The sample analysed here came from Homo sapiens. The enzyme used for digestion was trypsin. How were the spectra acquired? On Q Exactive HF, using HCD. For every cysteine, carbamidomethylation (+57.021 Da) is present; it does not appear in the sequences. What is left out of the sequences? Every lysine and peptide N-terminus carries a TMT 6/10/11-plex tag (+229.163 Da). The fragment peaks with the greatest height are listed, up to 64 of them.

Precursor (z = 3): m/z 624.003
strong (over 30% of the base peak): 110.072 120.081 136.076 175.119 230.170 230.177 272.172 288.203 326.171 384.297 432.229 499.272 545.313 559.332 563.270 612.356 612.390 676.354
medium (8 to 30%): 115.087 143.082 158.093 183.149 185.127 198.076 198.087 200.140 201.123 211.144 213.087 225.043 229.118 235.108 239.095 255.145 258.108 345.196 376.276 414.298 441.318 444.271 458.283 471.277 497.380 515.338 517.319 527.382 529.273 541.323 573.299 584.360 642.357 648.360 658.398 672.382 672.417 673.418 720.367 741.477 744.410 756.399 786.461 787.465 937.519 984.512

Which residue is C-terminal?
Arginine (R)

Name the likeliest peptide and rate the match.
1) M(+15.99)GELPLDINIQEPR (0.99)

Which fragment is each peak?
y1 +R = 175.12, y2 +P = 272.17, y4 +QE = 529.27, y5 +I = 642.36, y6 +N = 756.40, y8 +DI = 984.51, b3 +M(+15.99)GE = 563.27, b4 +L = 676.35, y1-NH3 = 158.09, y2-NH3 = 255.15, b3-CH4SO = 499.27, b4-CH4SO = 612.36, b7-CH4SO = 937.52, a4 = 648.36, internal PLD = 326.17, whole tag = 230.17

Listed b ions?
b3 and b4.

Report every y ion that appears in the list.
y1, y2, y4, y5, y6 and y8.

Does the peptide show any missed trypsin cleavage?
No missed sites.